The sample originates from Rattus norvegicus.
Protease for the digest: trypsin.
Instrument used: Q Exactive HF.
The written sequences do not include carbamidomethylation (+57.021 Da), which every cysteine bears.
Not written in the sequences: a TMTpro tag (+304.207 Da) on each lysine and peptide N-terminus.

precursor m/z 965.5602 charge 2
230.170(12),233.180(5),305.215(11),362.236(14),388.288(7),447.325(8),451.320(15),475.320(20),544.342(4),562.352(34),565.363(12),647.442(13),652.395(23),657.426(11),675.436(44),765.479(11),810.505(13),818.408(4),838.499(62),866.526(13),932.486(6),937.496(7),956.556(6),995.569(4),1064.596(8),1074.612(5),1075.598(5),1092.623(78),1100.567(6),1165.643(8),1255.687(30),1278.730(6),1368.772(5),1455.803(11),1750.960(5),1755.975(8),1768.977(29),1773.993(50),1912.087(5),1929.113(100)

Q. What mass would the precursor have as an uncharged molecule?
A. 1929.106 Da, found by subtracting 1.00728 from the m/z and multiplying the difference by 2.

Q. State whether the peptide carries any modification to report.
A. No, there is none to report.

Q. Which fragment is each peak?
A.
* 451.320 = y1 +K
* 565.363 = y2 +N
* 652.395 = y3 +S
* 765.479 = y4 +L
* 866.526 = y5 +T
* 995.569 = y6 +E
* 1092.623 = y7 +P
* 1255.687 = y8 +Y
* 1368.772 = y9 +I
* 1455.803 = y10 +S
* 362.236 = b1 +G
* 475.320 = b2 +I
* 562.352 = b3 +S
* 675.436 = b4 +I
* 838.499 = b5 +Y
* 1064.596 = b7 +PE
* 1165.643 = b8 +T
* 1278.730 = b9 +L
* 1074.612 = y7-H2O
* 1075.598 = y7-NH3
* 544.342 = b3-H2O
* 657.426 = b4-H2O
* 447.325 = a2
* 647.442 = a4
* 810.505 = a5
* 956.556 = precursor-H2O++
* 305.215 = whole tag

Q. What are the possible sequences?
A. {"GISIYPETLSNK": "99%"}

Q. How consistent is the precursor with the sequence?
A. By calculation the m/z is 965.5607, which means an error of -0.5 ppm.

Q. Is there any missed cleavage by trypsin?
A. There are none.